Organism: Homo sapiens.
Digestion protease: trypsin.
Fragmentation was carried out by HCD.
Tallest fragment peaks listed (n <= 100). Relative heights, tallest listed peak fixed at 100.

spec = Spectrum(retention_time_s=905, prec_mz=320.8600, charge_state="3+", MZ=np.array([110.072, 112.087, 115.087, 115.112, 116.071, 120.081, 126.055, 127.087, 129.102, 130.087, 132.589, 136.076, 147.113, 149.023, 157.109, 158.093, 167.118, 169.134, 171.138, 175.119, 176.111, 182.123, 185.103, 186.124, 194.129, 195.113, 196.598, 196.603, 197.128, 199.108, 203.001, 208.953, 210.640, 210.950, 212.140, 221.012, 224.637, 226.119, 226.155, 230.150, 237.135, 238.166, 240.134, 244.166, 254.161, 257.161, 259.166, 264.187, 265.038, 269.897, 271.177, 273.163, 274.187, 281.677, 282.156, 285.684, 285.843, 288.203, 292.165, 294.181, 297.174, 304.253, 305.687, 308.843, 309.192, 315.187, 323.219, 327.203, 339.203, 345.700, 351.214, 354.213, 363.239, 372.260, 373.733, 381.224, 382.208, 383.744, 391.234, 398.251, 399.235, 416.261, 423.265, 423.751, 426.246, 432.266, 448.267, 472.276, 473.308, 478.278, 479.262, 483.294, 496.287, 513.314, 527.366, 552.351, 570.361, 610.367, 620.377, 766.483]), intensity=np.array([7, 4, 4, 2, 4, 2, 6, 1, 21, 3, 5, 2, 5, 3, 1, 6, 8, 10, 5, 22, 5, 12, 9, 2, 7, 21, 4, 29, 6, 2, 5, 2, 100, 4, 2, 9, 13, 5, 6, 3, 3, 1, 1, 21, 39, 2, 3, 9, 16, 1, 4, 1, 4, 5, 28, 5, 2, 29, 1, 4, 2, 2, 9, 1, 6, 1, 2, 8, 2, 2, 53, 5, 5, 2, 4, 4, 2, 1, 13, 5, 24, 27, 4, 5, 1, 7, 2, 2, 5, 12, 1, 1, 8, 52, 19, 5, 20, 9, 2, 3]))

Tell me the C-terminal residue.
Arginine, written R.

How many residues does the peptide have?
The peptide has 8 residues.

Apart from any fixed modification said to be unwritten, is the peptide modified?
None.

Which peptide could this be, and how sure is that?
PRPPPQLR
ID confidence: fairly confident, 90%
Lower-ranked matches: n/a

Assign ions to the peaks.
112.087 imm(R-NH3), 157.109 y1-H2O, 158.093 y1-NH3, 175.119 y1, 176.111 b3++, 224.637 b4++, 237.135 b2-NH3, 254.161 b2, 257.161 y4++, 271.177 y2-NH3, 273.163 b5++, 288.203 y2, 292.165 int(PPP), 297.174 y5-NH3++, 305.687 y5++, 315.187 precursor-NH3+++, 323.219 a3, 339.203 int(PQL), 345.700 y6-NH3++, 351.214 b3, 354.213 y6++, 398.251 y3-H2O, 399.235 y3-NH3, 416.261 y3, 423.751 y7-NH3++, 432.266 y7++, 448.267 b4, 496.287 y4-NH3, 513.314 y4, 610.367 y5

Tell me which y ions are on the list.
y1, y2, y3, y4, y5, y6 and y7.

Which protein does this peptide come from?
Mitogen-activated protein kinase kinase kinase 6 (MAP3K6, O95382), residues 85 to 92.